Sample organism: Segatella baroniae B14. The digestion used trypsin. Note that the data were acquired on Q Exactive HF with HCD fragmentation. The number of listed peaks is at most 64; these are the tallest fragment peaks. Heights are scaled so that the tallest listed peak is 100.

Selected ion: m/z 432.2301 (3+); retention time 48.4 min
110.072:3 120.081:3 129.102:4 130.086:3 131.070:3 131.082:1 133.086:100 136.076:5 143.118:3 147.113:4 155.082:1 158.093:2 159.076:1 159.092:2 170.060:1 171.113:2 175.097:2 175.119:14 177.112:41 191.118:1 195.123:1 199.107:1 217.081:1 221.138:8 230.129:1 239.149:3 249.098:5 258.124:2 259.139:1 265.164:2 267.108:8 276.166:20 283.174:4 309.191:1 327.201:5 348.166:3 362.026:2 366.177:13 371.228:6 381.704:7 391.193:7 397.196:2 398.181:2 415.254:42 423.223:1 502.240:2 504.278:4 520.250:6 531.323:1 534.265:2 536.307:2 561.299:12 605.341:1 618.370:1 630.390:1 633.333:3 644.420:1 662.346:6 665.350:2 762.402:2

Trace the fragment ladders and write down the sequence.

The precursor at m/z 432.2301 with charge 3+ has a neutral mass of 1293.668 Da.

With water plus a proton (19.018) as the starting point, the y ladder from the C-terminus reads:
y1 175.119: +156.101 = R
y2 276.166: +101.047 = T
y3 391.193: +115.027 = D
y4 504.278: +113.085 = L/I
y5 561.299: +57.021 = G
y6 662.346: +101.047 = T
Delta (MH+ - last y): 632.33 = an open gap

b series, read from the N-terminus, beginning at a proton (1.007):
b2 267.108: +266.101 = tentatively E + H, order unknown
b3 366.177: +99.069 = V
b5 520.250: +154.073 = tentatively G + P, order unknown
b6 633.333: +113.083 = L/I

Reading, N- to C-terminus: <266.101>V<154.073>LTGLDTR (unresolved stretches are given as masses). Mass does not tell L from I, so L stands for either.

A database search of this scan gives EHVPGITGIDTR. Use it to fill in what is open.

The gap of 266.101 is EH, calculated 266.102.
The gap of 154.073 is PG, calculated 154.074.
The peptide's calculated mass is 1293.668 Da.

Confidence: near certain
Explained peaks:
imm. H	110.072
y1-NH3+	158.093
y1+	175.119
b2-H2O+	249.098
y2-NH3+	259.139
b2+	267.108
y2+	276.166
b3-H2O+	348.166
b3+	366.177
y3+	391.193
b5-H2O+	502.240
y4+	504.278
b5+	520.250
y5+	561.299
a6+	605.341
b6+	633.333
y6+	662.346